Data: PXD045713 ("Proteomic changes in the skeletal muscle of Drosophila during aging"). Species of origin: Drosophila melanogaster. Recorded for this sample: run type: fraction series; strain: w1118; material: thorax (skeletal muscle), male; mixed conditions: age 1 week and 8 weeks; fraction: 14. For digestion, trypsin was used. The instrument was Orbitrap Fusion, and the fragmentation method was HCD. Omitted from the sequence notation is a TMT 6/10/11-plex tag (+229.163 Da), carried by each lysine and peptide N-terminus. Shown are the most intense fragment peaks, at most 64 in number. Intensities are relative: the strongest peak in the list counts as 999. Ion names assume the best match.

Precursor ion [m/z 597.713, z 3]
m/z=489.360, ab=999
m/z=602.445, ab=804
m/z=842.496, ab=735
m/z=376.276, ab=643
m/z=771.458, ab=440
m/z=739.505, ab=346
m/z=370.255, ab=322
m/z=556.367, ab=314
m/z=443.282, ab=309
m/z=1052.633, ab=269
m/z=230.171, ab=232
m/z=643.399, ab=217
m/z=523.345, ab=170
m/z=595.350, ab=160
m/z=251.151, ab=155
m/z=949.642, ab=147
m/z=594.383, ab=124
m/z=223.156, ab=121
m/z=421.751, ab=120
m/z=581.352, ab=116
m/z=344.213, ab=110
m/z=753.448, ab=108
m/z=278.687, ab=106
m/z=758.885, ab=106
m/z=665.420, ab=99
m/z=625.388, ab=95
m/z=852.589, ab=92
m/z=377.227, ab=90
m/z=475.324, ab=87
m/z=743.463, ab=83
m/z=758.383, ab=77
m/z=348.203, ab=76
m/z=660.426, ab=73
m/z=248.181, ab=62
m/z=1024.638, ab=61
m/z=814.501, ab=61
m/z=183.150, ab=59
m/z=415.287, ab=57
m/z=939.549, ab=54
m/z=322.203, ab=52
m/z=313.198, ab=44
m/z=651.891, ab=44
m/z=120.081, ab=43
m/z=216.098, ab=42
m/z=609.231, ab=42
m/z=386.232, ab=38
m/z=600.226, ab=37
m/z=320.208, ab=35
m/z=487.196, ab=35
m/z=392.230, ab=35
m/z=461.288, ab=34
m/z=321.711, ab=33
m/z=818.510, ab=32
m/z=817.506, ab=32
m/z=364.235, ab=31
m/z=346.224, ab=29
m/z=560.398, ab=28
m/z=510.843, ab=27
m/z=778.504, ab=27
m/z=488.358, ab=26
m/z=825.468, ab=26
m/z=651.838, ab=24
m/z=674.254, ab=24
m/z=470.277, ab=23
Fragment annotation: y1 376.276, y2 489.360, y3 602.445, y4 739.505, y4 2+ 370.255, y5 852.589, y6 949.642, y6 2+ 475.324, y7 2+ 510.843, b1 344.213, b2 443.282, b3 556.367, b4 643.399, b5 771.458, b6 842.496, b7 939.549, b8 1052.633, b9 2+ 595.350, b10 2+ 651.891, b4-H2O 625.388, b5-H2O 753.448, b6-NH3 825.468, a2 415.287, a5 743.463, a6 814.501, a8 1024.638, int. SQ 216.098, int. LH-CO 223.156, int. LH 251.151, int. PLH 348.203, int. LHL 364.235, int. PLHL 461.288, tag ion 230.171
Putative peptide: NVLSQAPLHLLK
ID confidence: confident, 99%
Explained intensity: 80%
Bonds covered: 11 of 11
Protein: Muscle-specific protein 300 kDa (Msp300, M9MRD1)
Protein positions: 1591-1602
Observed mass: 1790.117 Da